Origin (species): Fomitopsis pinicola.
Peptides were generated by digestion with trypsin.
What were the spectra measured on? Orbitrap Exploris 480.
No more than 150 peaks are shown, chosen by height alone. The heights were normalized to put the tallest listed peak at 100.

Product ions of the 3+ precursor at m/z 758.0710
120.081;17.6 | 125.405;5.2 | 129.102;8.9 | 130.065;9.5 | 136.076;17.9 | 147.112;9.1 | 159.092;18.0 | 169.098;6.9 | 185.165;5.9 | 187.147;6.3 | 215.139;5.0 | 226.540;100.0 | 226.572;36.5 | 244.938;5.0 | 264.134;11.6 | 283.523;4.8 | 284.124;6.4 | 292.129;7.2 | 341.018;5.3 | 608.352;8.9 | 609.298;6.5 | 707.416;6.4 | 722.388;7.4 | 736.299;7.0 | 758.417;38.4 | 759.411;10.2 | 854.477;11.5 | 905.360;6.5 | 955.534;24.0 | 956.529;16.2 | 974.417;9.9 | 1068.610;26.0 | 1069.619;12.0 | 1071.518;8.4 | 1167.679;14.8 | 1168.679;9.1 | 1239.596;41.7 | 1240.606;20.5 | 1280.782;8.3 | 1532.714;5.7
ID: QYLTAGDNELVITFVSAFRK (confidence 90%)
Modified residues: none
Theoretical neutral mass: 2271.1899 Da
Precursor mass error: +0.5 ppm
Intensity explained: 35%
Measured neutral mass: 2271.191 Da
Fragment assignments: 1068.610 y(9), 955.534 y(8), 136.076 Imm-Y, 120.081 Imm-F, 1167.679 y(10), 1069.619 y(9) isotope, 264.134 a(2), 854.477 y(7), 974.417 b(9)-H2O, 1168.679 y(10) isotope, 147.112 y(1), 608.352 y(5), 129.102 y(1)-H2O, 1280.782 y(11), 292.129 b(2), 707.416 y(6)